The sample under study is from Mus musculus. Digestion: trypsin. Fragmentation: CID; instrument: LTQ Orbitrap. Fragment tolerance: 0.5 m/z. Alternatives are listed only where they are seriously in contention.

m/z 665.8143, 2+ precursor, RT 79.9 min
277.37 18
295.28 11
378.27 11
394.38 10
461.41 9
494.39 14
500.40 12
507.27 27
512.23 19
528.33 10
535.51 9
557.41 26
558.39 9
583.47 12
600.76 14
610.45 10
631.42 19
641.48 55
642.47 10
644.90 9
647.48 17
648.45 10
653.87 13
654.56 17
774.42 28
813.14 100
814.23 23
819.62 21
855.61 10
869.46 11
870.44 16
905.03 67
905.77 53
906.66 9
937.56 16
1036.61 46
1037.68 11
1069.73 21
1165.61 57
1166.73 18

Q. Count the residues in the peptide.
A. Peptide length = 11 residues.

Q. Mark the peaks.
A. 295.28 y2 +EF, 394.38 y3 +V, 557.41 y4 +Y, 512.23 b5, 774.42 b7 +FD, 937.56 b8 +Y, 1036.61 b9 +V, 1165.61 b10 +E, 494.39 b5-18, 641.48 b6-18, 631.42 a6, 558.39 y4+i, 642.47 b6-18+i, 1037.68 b9+i, 1166.73 b10+i

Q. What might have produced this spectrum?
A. ELPTAFDYVEF (high, 99%)

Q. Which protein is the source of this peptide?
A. Spectrin alpha chain, non-erythrocytic 1 (Sptan1, P16546), residues 2455 to 2465.